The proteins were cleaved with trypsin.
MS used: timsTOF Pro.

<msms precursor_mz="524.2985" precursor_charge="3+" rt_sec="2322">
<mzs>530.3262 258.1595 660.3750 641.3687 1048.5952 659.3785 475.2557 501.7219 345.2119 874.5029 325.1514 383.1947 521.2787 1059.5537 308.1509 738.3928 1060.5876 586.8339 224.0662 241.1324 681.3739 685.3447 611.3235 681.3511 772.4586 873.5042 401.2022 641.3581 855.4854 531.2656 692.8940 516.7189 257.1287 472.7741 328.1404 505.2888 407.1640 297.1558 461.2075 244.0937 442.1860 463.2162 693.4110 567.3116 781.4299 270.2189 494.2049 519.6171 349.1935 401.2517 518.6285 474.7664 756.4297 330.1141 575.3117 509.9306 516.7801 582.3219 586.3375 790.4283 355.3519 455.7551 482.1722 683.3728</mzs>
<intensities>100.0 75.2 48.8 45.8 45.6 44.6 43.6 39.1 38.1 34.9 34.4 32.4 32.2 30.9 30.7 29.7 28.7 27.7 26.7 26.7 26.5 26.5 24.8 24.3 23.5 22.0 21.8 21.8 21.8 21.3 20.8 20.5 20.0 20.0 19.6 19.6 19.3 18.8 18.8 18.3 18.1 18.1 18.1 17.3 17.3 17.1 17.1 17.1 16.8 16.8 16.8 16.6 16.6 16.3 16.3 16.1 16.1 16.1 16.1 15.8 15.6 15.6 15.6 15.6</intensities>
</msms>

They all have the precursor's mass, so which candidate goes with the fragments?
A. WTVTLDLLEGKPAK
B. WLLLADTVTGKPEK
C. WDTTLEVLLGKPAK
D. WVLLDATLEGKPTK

Best fit: D

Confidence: secure
Peak labels:
- 345.21: y3 +PTK
- 530.33: y5 +GK
- 659.38: y6 +E
- 772.46: y7 +L
- 873.50: y8 +T
- 472.77: y9++ +A
- 1059.55: y10 +D
- 586.83: y11++ +L
- 692.89: y13++ +VL
- 641.36: y6-H2O
- 855.49: y8-H2O
- 521.28: y10-H2O++
- 781.43: b7-H2O
- 258.16: a2
- 518.63: parent-NH3+++
- 401.20: int LDAT